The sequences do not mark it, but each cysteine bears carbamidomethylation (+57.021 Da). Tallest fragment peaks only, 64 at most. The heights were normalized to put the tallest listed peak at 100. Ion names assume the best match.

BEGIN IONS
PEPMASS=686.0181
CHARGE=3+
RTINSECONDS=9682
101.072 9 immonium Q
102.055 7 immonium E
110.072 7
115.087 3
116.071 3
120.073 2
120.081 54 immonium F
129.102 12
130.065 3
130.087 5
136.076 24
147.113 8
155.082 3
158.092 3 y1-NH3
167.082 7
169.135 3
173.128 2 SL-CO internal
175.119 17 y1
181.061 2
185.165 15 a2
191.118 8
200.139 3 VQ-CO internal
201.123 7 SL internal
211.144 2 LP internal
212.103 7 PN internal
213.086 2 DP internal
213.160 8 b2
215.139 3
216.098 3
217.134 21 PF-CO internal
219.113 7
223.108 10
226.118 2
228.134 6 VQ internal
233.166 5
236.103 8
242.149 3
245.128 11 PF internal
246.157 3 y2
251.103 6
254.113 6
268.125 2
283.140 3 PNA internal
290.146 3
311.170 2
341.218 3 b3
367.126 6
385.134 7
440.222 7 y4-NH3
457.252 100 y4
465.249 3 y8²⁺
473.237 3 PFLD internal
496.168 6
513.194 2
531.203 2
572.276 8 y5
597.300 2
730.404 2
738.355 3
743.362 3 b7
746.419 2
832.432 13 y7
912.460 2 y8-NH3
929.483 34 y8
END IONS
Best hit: LVQN[Deamidated]GTEPSSLPFLDPNAR - 0.98
Mods: deamidation on N4; Theoretical neutral mass: 2055.0273 Da; Source protein: Multifunctional protein CAD (CAD, P27708); Organism: Homo sapiens; Order not shown by the fragments: L1-V2, N4-E7, P8-L11, F13-L14, P16-N17

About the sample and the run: Taxon: Homo sapiens. Sample conditions: strain: HUVEC (primary human umbilical vein endothelial cells); material: endothelial cells; treatment: interleukin 1-beta; extract: cytoplasmic fraction; method: Q Exactive, data-dependent acquisition, label-free. For digestion, trypsin was used. Which fragmentation method? HCD.